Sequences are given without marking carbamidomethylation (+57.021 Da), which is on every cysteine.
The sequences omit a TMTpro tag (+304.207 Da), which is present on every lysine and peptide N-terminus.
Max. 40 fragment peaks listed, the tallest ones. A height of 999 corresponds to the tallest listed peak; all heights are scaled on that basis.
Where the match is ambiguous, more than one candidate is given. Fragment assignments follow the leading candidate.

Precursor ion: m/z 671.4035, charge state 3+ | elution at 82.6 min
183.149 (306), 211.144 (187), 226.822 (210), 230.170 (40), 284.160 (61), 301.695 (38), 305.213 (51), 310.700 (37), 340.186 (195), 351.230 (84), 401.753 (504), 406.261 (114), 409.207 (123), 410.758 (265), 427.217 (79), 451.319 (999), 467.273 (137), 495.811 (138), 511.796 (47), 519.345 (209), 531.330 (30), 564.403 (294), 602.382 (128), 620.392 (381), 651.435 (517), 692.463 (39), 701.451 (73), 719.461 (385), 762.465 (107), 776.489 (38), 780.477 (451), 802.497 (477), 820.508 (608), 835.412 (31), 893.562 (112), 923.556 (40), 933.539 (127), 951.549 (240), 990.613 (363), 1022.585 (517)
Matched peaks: y1 at 451.319; y2 at 564.403; y3 at 651.435; y4 at 780.477; y5 at 893.562; y6 at 990.613; y6++ at 495.811; y7++ at 531.330; b1 at 406.261; b2 at 519.345; b3 at 620.392; b4 at 719.461; b5 at 820.508; b6 at 951.549; b7 at 1022.585; y4-H2O at 762.465; b3-H2O at 602.382; b4-H2O at 701.451; b5-H2O at 802.497; b6-H2O at 933.539; a6 at 923.556; int PI-CO at 183.149; int PI at 211.144; int PIE at 340.186; int PIES at 427.217; intact tag at 305.213
Leading candidate: TITVTMAPIESIK
Probability: 99%
Also possible: -
Calculated monoisotopic mass: 2011.1884 Da
Mass error: +0.1 ppm
Explained intensity: 81%
Backbone bonds with an ion: 12 of 12
Observed mass: 2011.189 Da
Order not shown by the fragments: none

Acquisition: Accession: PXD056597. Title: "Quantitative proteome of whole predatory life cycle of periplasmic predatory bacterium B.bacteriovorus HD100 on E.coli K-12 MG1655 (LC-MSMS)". The specimen is from Bdellovibrio bacteriovorus HD100. The sample: strain: HD100 and K-12 MG1655; material: cell pellet; genotype: wild type; medium: Ca/HEPES buffer. The protein sample was treated with trypsin for digestion. The instrument in this experiment was Orbitrap Fusion Lumos.